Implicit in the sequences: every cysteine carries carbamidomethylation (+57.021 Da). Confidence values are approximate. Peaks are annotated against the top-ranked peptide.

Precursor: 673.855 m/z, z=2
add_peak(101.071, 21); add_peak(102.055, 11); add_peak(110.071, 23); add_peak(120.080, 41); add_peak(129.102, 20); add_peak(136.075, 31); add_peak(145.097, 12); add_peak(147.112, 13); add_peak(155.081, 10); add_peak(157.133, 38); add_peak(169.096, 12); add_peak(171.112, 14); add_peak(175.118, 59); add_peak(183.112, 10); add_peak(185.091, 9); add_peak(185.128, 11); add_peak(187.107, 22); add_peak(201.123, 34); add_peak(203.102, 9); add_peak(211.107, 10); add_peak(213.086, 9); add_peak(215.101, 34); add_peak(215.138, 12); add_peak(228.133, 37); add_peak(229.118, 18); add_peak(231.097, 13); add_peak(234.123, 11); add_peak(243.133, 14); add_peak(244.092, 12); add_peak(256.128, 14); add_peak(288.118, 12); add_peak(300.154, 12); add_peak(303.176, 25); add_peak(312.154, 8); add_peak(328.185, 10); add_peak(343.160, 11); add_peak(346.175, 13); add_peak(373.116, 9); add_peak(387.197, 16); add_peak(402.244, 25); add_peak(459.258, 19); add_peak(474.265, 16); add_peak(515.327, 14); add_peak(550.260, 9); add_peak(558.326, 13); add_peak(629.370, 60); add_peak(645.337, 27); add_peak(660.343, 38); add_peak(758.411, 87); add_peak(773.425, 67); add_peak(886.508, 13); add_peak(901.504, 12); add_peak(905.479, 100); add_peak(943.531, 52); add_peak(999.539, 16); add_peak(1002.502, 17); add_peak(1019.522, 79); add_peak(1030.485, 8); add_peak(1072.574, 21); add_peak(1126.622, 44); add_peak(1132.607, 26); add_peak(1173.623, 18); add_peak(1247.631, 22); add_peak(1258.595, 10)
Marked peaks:
mz,ion
175.118,y1
303.176,y2
402.244,y3
515.327,y4
629.370,y5
758.411,y6
905.479,y7
1019.522,y8
1132.607,y9
1247.631,y10
215.101,b2
328.185,b3
1002.502,y8-NH3
187.107,a2
201.123,int. DL-CO
228.133,int. LN
229.118,int. DL
244.092,int. EN
343.160,int. DLN
101.071,Imm-Q
102.055,Imm-E
120.080,Imm-F
Match: VDLNFENLVQR
How sure: near certain
Other possibilities: none in contention
Molecular formula: C59H95N17O19 | Monoisotopic mass: 1345.6990 Da | Matched intensity: 51% | Bond coverage: 10 of 10 | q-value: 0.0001 | Observed mass: 1345.695 Da | Order not shown by the fragments: none

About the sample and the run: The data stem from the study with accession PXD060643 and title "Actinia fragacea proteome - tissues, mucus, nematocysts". Derived from Actinia fragacea. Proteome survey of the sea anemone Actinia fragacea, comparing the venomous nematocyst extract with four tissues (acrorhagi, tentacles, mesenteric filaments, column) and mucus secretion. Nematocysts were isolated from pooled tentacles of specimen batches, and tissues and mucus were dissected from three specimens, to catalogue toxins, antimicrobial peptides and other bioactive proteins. Protease used: trypsin. Recorded with HCD fragmentation (instrument: Q Exactive HF).